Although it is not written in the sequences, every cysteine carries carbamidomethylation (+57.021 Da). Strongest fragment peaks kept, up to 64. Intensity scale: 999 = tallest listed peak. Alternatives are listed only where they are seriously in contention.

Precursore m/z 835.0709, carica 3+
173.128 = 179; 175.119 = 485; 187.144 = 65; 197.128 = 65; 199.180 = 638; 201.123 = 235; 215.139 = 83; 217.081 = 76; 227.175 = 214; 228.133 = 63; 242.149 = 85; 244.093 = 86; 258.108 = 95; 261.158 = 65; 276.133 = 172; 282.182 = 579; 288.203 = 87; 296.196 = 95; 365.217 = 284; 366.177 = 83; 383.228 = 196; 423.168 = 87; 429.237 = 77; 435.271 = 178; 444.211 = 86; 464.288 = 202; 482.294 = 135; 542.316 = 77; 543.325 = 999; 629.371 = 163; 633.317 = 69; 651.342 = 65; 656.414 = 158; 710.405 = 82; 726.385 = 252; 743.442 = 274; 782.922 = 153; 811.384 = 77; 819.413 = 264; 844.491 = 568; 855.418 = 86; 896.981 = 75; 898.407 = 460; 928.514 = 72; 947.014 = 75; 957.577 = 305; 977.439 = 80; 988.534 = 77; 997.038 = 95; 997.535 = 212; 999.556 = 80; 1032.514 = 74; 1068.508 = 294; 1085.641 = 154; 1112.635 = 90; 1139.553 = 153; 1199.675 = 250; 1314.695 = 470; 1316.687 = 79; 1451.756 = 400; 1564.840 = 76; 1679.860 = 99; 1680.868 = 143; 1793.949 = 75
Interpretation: VSEQFQQLFQEAGISCTDFIR (90%)
Theoretical neutral mass: 2502.1849 Da
Precursor mass error: +2.4 ppm
Intensity explained: 16%
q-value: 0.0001
Species: Homo sapiens
Neutral mass: 2502.191 Da
Order not shown by the fragments: V1-Q4, F5-E11, G13-I14, T17-D18
Peak identities: [(175.119, "y1"), (898.407, "y7"), (1068.508, "y9"), (435.271, "y3"), (1139.553, "y10"), (288.203, "y2"), (444.211, "b4"), (811.384, "y6"), (651.342, "y5")]
Probably co-isolated: LLPALTVLDIHDNQLTSLPSAIR (3+, m/z 834.14): b2 227.175, y5 543.325, y7 743.442, y8 844.491, y9 957.577, y11 1199.675, y12 1314.695, y13 1451.756, y14 1564.840, y15 1679.860

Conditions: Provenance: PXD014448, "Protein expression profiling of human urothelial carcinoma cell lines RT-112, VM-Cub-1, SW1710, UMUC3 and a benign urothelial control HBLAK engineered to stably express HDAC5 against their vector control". organism=Homo sapiens. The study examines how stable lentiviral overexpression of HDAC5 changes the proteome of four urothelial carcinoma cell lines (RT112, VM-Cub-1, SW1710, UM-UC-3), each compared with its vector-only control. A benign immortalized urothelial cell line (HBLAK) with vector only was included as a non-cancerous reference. Sample details: strain: SW1710; material: cultured cells; genotype: empty vector control; health: urothelial carcinoma; medium: DMEM GlutaMAX with 10% fetal calf serum. Proteins were proteolysed with trypsin. Peptides were fragmented with HCD and the spectra were recorded on Q Exactive.